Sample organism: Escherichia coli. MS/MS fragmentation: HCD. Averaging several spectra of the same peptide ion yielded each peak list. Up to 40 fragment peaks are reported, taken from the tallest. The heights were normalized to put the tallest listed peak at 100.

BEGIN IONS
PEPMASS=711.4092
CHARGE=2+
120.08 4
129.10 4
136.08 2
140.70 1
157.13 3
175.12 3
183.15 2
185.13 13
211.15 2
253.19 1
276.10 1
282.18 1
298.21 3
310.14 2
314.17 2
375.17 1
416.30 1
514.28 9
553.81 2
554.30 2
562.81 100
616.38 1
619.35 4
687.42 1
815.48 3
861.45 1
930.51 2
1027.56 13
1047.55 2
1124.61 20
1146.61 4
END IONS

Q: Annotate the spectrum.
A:
- a2, 157.13
- y1, 175.12
- internal LP-CO, 183.15
- b2, 185.13
- internal LP, 211.15
- internal ALP, 282.18
- b3, 298.21
- internal PPD, 310.14
- y3, 416.30
- y9^2, 514.28
- y10-H2O^2, 553.81
- y10-NH3^2, 554.30
- y10^2, 562.81
- y5, 616.38
- y11^2, 619.35
- y6, 687.42
- y7, 815.48
- y8, 930.51
- y9, 1027.56
- y10, 1124.61

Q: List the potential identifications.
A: LALPPDQAAEKLR (confidence 99%)

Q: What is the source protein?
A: Chaperone protein FimC (fimC, P31697), residues 156 to 168.